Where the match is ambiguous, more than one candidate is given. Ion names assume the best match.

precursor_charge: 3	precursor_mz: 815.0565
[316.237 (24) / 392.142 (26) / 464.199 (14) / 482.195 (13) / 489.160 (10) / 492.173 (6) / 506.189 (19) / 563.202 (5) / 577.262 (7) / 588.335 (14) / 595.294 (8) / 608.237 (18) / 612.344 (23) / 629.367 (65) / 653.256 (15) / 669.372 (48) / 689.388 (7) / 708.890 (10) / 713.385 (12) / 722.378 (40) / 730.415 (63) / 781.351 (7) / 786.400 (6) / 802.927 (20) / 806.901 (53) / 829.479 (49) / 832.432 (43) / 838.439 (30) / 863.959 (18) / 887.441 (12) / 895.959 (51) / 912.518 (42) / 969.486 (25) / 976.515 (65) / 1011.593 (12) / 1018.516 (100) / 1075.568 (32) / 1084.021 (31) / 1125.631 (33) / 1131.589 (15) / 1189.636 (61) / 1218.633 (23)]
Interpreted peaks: 392.142: b3, 489.160: b4-NH3, 492.173: int DNFD, 506.189: b4, 588.335: y5, 653.256: b5, 689.388: y6, 708.890: y12++, 802.927: y14++, 838.439: y15++, 887.441: y16-NH3++, 895.959: y16++, 969.486: y17++, 976.515: y8, 1075.568: y9, 1084.021: y19++, 1189.636: y10
Candidate: FEDNFDATSNLNVM(+57.02)VTPTDKK
Probability: 0.70
Competing matches: none
Observed mass: 2442.148 Da

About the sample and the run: Source species: Arabidopsis thaliana. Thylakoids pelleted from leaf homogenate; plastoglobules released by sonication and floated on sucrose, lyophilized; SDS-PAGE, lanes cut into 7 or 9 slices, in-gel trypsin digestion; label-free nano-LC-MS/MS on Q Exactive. Sample details: strain: Col-0; time: 2.5 weeks growth; medium: soil, 16 hour photoperiod. Protease: trypsin. Acquired on Q Exactive.